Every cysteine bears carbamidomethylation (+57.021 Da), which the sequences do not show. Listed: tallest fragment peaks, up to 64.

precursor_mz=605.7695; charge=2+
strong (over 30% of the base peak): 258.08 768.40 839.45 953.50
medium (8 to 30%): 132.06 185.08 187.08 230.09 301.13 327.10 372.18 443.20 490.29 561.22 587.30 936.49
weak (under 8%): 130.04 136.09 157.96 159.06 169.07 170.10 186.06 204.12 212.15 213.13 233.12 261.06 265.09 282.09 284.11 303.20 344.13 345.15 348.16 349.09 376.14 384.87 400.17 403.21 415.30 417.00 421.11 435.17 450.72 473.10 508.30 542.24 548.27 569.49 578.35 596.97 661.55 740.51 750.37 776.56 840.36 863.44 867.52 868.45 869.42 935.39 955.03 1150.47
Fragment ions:
136.09,imm Y
185.08,y1
230.09,a2
258.08,b2
303.20,y4²⁺
327.10,y2-H2O
344.13,a3
345.15,y2
372.18,b3
384.87,y5²⁺
443.20,b4
490.29,y3-H2O
508.30,y3
587.30,y4-H2O
750.37,y5-H2O
768.40,y5
839.45,y6
840.36,y6 isotope
936.49,y7-NH3
953.50,y7
Assignment: AWNAYPYCR[Label:13C(6)15N(4)]
Certainty: 99%
Could also be: nothing close
Mods: a heavy SILAC label on R9 | Elemental formula: C49[13C]6H73N11[15N]4O14S | Calculated mass: 1209.5265 Da | Error: -1.7 ppm | Explained intensity: 64% | Bonds covered: 7 of 8 | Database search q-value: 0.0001 | Order not shown by the fragments: A1-W2

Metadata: The sample analysed here came from Homo sapiens. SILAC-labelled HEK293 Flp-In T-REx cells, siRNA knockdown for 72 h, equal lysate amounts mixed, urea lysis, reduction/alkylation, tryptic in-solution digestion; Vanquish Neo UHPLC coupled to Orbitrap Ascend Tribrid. Experimental condition: strain: HEK293 Flp-In T-REx; material: whole cell lysate; medium: SILAC DMEM high glucose with 10% dialyzed FBS; time: 72 h after siRNA transfection; silac mix: TRABD siRNA versus non-targeting siRNA. Enzymatic digestion was performed using trypsin. The mass spectrometer used was Orbitrap Ascend, with HCD as the fragmentation method. The fragment scans are low resolution (about ±0.5 m/z).